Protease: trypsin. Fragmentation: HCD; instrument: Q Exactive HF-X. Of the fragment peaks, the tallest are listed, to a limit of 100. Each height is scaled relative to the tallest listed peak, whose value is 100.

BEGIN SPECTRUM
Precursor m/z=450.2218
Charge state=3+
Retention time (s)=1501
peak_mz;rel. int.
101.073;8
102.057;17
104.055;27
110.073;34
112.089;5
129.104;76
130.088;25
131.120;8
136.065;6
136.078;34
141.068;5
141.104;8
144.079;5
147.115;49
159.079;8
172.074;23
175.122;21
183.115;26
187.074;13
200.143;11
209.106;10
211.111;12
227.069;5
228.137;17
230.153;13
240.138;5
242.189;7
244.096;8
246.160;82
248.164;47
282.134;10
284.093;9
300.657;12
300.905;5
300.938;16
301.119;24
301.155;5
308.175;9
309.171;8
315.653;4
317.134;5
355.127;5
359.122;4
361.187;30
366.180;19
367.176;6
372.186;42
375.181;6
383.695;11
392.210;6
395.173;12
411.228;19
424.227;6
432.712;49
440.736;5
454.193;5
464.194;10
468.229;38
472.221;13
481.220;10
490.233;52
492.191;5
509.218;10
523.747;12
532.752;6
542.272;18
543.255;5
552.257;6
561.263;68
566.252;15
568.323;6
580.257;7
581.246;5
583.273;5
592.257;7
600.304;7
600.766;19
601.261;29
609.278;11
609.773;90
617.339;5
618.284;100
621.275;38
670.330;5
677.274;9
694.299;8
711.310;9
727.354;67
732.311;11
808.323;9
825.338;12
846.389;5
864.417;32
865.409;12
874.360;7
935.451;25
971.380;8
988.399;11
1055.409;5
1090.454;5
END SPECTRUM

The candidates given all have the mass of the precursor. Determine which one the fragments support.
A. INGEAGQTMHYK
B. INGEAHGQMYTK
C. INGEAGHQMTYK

INGEAHGQMYTK (B). b and y ions matched to peaks: 9 for A, 14 for B and 12 for C.

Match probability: 99%
Ion assignments: 101.073 (immonium Q); 102.057 (immonium E); 104.055 (immonium M); 110.073 (immonium H); 129.104 (y1-H2O); 130.088 (y1-NH3); 136.078 (immonium Y); 144.079 (int. NG-CO); 147.115 (y1); 159.079 (int. GE-CO); 172.074 (int. NG); 187.074 (int. GE); 200.143 (a2); 209.106 (int. AH); 211.111 (b2-NH3); 228.137 (b2); 230.153 (y2-H2O); 248.164 (y2); 301.119 (int. NGE); 317.134 (int. GQM); 395.173 (int. GEAH); 411.228 (y3); 432.712 (y7 2+); 454.193 (int. HGQM); 468.229 (y8 2+); 523.747 (y9-H2O 2+); 532.752 (y9 2+); 542.272 (y4); 552.257 (y10-H2O 2+); 561.263 (y10 2+); 609.278 (y11-H2O 2+); 609.773 (y11-NH3 2+); 618.284 (y11 2+); 670.330 (y5); 727.354 (y6); 864.417 (y7); 935.451 (y8)
Another precursor seems to contribute: LKDQDQMEDAR [z=3] - 175.122 (y1); 242.189 (b2); 246.160 (y2); 361.187 (y3); 490.233 (y4); 600.304 (b5); 621.275 (y5)